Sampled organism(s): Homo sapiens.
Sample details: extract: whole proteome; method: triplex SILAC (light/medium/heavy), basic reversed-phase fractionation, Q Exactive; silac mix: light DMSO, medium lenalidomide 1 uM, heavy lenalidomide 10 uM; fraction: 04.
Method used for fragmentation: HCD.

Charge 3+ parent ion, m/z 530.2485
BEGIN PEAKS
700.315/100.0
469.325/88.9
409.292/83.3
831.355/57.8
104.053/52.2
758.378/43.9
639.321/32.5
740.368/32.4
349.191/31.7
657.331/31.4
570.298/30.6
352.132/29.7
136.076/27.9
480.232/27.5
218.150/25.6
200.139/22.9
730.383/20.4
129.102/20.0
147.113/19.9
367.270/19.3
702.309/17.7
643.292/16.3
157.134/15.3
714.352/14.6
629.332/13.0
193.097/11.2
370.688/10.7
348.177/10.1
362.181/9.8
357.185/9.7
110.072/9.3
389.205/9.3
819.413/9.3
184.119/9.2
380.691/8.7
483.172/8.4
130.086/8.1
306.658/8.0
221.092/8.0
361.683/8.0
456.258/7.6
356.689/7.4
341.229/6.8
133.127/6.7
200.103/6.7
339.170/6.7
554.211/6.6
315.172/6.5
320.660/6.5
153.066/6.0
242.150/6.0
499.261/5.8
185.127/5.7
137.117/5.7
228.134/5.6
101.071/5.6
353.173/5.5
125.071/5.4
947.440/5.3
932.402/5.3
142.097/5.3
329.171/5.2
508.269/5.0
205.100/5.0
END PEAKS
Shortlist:
1. ALRDNSTMGYMMAK (0.99)
Molecular formula: C65H109N19O21S3
Monoisotopic mass: 1587.7208 Da
Precursor error: +1.8 ppm
Intensity explained: 64%
Bonds covered: 12 of 13
Assignments:
BEGIN PEAKS
700.315/100.0 (y6)
469.325/88.9 (n/a)
409.292/83.3 (n/a)
831.355/57.8 (y7)
104.053/52.2 (immonium M)
758.378/43.9 (b7)
639.321/32.5 (b6-H2O)
740.368/32.4 (b7-H2O)
349.191/31.7 (y3)
657.331/31.4 (b6)
570.298/30.6 (b5)
352.132/29.7 (internal-MGY)
136.076/27.9 (immonium Y)
480.232/27.5 (y4)
218.150/25.6 (y2)
200.139/22.9 (y2-H2O)
730.383/20.4 (a7)
129.102/20.0 (y1-H2O)
147.113/19.9 (y1)
367.270/19.3 (n/a)
702.309/17.7 (n/a)
643.292/16.3 (y5)
157.134/15.3 (a2)
714.352/14.6 (n/a)
629.332/13.0 (a6)
193.097/11.2 (internal-GY-CO)
370.688/10.7 (b7-H2O²⁺)
348.177/10.1 (n/a)
362.181/9.8 (n/a)
357.185/9.7 (n/a)
110.072/9.3 (n/a)
389.205/9.3 (n/a)
819.413/9.3 (n/a)
184.119/9.2 (n/a)
380.691/8.7 (n/a)
483.172/8.4 (internal-MGYM)
130.086/8.1 (y1-NH3)
306.658/8.0 (n/a)
221.092/8.0 (internal-GY)
361.683/8.0 (n/a)
456.258/7.6 (b4)
356.689/7.4 (n/a)
341.229/6.8 (b3)
133.127/6.7 (n/a)
200.103/6.7 (n/a)
339.170/6.7 (n/a)
554.211/6.6 (n/a)
315.172/6.5 (n/a)
320.660/6.5 (b6-NH3²⁺)
153.066/6.0 (n/a)
242.150/6.0 (n/a)
499.261/5.8 (internal-LRDN)
185.127/5.7 (b2)
137.117/5.7 (n/a)
228.134/5.6 (n/a)
101.071/5.6 (n/a)
353.173/5.5 (n/a)
125.071/5.4 (n/a)
947.440/5.3 (n/a)
932.402/5.3 (y8)
142.097/5.3 (n/a)
329.171/5.2 (b6²⁺)
508.269/5.0 (n/a)
205.100/5.0 (n/a)
END PEAKS